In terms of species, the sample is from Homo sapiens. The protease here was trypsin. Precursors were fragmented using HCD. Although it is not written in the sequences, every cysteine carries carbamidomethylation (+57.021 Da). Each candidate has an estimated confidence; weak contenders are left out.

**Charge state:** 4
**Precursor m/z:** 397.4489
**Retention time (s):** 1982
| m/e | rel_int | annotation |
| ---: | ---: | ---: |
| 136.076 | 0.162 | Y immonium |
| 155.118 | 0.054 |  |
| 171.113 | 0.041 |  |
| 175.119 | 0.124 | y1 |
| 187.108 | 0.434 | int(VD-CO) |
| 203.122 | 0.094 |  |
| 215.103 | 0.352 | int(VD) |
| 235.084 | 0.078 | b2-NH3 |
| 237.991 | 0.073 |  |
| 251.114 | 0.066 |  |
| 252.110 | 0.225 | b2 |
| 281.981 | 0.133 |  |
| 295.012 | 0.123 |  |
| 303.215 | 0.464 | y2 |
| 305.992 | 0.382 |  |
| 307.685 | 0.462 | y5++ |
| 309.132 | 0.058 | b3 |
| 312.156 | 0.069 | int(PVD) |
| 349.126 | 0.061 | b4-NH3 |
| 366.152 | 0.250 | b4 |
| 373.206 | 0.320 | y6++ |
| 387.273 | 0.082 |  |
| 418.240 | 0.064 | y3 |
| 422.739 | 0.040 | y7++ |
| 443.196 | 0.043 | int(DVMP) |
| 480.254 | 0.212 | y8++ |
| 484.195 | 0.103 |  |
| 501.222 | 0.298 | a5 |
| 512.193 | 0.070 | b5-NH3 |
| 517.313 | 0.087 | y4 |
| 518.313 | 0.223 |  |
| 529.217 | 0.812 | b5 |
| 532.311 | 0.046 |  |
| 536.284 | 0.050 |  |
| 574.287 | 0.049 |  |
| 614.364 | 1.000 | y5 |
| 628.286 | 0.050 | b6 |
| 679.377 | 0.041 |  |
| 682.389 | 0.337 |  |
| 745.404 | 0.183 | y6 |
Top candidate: NHGGYVDVMPVDKR
Confidence: high
Modifications: none | Elemental formula: C68H107N21O21S | Monoisotopic mass: 1585.7671 Da | Share of listed intensity explained: 76% | Bonds covered: 12 of 13 | From protein: Cysteine-rich secretory protein LCCL domain-containing 1 (CRISPLD1, Q9H336) | Species: Homo sapiens | Precursor neutral mass: 1585.766 Da